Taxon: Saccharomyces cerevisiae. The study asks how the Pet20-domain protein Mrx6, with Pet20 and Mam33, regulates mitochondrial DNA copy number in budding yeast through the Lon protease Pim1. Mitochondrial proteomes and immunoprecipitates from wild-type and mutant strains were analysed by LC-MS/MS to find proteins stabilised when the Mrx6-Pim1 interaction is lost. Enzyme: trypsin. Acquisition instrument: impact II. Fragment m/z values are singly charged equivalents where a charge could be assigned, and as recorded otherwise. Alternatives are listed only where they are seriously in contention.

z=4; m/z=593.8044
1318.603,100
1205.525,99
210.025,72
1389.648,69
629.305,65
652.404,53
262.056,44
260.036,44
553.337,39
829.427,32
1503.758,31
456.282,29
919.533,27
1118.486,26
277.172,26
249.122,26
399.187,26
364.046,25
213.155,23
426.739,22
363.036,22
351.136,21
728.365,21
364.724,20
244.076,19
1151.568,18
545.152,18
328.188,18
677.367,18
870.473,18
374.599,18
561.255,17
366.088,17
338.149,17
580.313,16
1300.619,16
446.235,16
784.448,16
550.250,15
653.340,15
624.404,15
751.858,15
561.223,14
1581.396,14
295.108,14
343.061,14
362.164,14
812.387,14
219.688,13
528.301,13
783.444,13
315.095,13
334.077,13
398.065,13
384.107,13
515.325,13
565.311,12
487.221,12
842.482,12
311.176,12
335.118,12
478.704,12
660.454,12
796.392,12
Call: KDLVPVMSLALSEC(+57.02)TVTEHSR
Confidence: near certain
Runners-up: nothing close
Formula: C100H170N28O34S2 | Cleavages seen: 12 of 20 | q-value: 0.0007 | Protein's organism: Saccharomyces cerevisiae
Peak labels: 277.17 [b5++], 328.19 [internal-DLV], 426.74 [b8-H2O++], 456.28 [b4], 553.34 [b5], 629.31 [y5], 652.40 [b6], 728.37 [y6], 751.86 [y13++], 783.44 [b7], 812.39 [y7-NH3], 829.43 [y7], 842.48 [a8], 870.47 [b8], 1118.49 [y9], 1205.53 [y10], 1300.62 [y11-H2O], 1318.60 [y11], 1389.65 [y12]